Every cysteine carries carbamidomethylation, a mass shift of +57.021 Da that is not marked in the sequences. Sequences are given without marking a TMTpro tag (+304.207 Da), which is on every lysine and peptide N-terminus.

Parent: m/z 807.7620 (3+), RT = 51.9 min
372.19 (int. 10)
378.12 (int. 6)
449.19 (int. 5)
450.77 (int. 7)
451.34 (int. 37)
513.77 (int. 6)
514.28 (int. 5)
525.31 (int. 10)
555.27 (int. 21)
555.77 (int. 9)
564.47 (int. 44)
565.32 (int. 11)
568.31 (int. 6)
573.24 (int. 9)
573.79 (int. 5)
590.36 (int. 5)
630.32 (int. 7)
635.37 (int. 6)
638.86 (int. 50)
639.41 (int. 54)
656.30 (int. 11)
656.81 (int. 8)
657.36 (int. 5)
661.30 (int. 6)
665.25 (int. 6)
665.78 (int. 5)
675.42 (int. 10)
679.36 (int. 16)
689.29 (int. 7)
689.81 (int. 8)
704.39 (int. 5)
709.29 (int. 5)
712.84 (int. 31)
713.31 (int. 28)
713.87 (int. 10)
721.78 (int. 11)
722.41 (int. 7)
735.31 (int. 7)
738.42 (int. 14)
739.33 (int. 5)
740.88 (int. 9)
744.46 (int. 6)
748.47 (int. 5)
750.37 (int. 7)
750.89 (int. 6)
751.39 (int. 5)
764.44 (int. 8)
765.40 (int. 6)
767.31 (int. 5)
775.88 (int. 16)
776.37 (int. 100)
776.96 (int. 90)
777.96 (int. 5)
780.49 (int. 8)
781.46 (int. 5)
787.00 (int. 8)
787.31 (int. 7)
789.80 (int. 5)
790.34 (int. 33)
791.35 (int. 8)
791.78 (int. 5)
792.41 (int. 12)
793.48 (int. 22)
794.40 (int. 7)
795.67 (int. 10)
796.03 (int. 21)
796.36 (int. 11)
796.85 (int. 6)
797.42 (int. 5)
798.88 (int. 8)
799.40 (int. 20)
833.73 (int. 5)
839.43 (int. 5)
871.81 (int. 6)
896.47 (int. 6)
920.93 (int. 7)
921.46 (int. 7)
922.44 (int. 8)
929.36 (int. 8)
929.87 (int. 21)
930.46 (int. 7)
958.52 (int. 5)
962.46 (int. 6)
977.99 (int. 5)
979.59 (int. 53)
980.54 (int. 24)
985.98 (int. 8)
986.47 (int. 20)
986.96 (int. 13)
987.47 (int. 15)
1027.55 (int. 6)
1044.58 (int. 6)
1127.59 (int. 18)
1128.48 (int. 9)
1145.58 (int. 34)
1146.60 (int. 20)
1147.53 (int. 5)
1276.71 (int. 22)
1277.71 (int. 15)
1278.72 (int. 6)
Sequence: HIEDTGSTPSIGENDLK
Confidence: 99%
Mods: only the fixed ones; Chemical formula: C91[13C]14H171N23[15N]4O37; Calculated mass: 2420.2680 Da; Cleavages seen: 11 of 16; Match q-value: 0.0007; Organism: Homo sapiens; Neutral mass: 2420.264 Da; Order not shown by the fragments: H1-I2, E3-D4, T5-S7, S10-I11
Annotation: 451.34 = y1 +K, 564.47 = y2 +L, 679.36 = y3 +D, 793.48 = y4 +N, 922.44 = y5 +E, 979.59 = y6 +G, 590.36 = y8²⁺ +SI, 1276.71 = y9 +P, 638.86 = y9²⁺, 555.27 = b2 +HI, 799.40 = b4 +ED, 1044.58 = b7 +TGS, 1145.58 = b8 +T, 573.24 = b8²⁺, 721.78 = b11²⁺ +PSI, 750.37 = b12²⁺ +G, 929.87 = b15²⁺ +END, 986.47 = b16²⁺ +L, 1127.59 = b8-H2O, 712.84 = b11-H2O²⁺, 656.30 = b10-H2O²⁺ or a3, 565.32 = y2 isotope, 794.40 = y4 isotope, 980.54 = y6 isotope, 1128.48 = b8-H2O isotope, 1146.60 = b8 isotope, 1277.71 = y9 isotope

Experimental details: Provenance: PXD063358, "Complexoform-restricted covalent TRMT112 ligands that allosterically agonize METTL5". This sample is of Homo sapiens origin. Sample details: strain: Ramos; material: cells; extract: streptavidin enrichment of probe-labelled proteins (protein-directed ABPP); method: TMT multiplex, MS3, Orbitrap; multiplexed conditions: DMSO or competitors FWG-1A, FWG-1B, FWG-2A, FWG-2B (50 µM, 3 h) followed by alkyne probes FWG-3A, FWG-3B, FWG-4A, FWG-4B (10 µM, 1 h); fraction: 05. Enzyme: trypsin. Note that fragmentation was by CID. MS2 resolution: low (0.5 m/z tolerance).